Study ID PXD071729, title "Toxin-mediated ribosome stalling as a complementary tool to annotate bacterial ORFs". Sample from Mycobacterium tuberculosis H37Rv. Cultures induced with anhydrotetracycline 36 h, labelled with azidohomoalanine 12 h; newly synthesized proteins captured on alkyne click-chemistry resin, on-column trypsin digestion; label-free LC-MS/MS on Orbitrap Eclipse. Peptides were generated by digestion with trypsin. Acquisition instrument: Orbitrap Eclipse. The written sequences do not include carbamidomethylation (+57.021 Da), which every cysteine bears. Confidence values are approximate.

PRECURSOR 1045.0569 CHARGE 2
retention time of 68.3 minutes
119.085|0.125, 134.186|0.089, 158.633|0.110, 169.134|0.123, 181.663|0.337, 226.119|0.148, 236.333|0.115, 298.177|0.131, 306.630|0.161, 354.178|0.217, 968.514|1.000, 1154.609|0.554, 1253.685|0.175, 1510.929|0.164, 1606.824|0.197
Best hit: TPVANPQQVSVPEGGTVGPVR (fairly high, 90%)
Mods: none | Calculated monoisotopic mass: 2088.0964 Da | Error: +1.4 ppm | Order not fixed by the main ion series: T1-V3, A4-N5, P6-Q8, S10-V11, P12-R21
Assigned peaks: 968.514 y10 | 1154.609 y12 | 1253.685 y13 | 1606.824 y16 | 298.177 b3 | 226.119 internal PQ | 354.178 internal PQQ